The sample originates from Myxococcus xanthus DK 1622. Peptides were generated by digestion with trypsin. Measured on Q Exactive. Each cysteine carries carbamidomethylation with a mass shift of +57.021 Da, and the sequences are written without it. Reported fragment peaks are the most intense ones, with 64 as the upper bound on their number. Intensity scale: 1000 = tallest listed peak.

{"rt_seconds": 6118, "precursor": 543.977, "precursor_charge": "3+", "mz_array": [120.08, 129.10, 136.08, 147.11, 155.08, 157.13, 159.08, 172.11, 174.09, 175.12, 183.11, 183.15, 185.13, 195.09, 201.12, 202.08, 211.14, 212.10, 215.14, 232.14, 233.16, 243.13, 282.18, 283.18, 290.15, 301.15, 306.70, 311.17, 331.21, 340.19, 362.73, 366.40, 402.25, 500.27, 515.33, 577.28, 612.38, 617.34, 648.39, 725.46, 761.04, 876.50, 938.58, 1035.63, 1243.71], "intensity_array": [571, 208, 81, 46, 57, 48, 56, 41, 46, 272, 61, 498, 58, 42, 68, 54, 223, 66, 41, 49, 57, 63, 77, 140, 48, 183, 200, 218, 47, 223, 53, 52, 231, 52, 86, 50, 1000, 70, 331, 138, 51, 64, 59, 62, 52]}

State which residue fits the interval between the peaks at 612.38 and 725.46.
It works out to 113.08, which fits leucine or isoleucine (L/I) (residue mass 113.08).

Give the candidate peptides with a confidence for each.
NSVFFPGGVLPLAVGR
Confidence: very strong

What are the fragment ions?
120.08 (imm. F); 155.08 (int. PG); 157.13 (int. LA-CO); 174.09 (a2); 175.12 (y1); 183.15 (int. LP-CO); 185.13 (int. LA); 202.08 (b2); 211.14 (int. LP); 212.10 (int. PGG); 232.14 (y2); 282.18 (int. PLA); 301.15 (b3); 306.70 (y6^2); 311.17 (int. PGGV); 331.21 (y3); 402.25 (y4); 515.33 (y5); 577.28 (b5-H2O); 612.38 (y6); 725.46 (y7); 938.58 (y10); 1035.63 (y11)

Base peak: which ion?
It is y6 at m/z 612.38: the last 6 residues (PLAVGR), charge 1+.

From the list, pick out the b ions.
b2 and b3.

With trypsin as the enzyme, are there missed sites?
No.